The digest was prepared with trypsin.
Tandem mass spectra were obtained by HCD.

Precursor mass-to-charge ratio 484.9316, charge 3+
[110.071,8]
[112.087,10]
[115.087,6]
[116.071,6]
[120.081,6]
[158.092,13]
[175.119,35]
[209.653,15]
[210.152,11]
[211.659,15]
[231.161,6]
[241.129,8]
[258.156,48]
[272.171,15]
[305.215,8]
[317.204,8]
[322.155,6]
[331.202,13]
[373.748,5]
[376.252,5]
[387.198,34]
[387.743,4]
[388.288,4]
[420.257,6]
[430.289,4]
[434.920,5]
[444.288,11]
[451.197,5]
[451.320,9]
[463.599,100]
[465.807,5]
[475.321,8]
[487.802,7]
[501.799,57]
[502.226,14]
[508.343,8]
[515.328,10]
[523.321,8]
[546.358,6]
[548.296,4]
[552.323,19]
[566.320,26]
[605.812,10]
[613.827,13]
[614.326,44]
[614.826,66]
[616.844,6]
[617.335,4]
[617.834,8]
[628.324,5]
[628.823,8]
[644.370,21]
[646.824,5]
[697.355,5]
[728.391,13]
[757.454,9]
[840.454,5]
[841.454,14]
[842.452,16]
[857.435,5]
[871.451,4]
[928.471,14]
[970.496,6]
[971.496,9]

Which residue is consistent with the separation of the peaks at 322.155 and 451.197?
The residue mass of glutamate (E) is 129.043, which matches the gap of 129.042.

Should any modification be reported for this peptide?
Yes (a TMTpro tag on the N-terminus and oxidation on M8).

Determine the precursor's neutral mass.
1451.773 Da = 3 × (m/z − 1.00728).

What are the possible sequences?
{"[+304.2071]-RAEILDEM[+15.9949]R": 0.99}

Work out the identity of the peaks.
175.119 -> y1 +R, 322.155 -> y2 +M[+15.9949], 451.197 -> y3 +E, 231.161 -> b1(2+) +[+304.2071]-R, 331.202 -> b3(2+) +AE, 387.743 -> b4(2+) +I, 444.288 -> b5(2+) +L, 501.799 -> b6(2+) +D, 566.320 -> b7(2+) +E, 158.092 -> y1-NH3, 258.156 -> y2-CH4SO, 387.198 -> y3-CH4SO, 502.226 -> y4-CH4SO, 728.391 -> y6-CH4SO, 857.435 -> y7-CH4SO, 928.471 -> y8-CH4SO, 515.328 -> b2-NH3, 644.370 -> b3-NH3, 757.454 -> b4-NH3, 463.599 -> prec-CH4SO(3+), 112.087 -> immonium R-NH3, 305.215 -> intact tag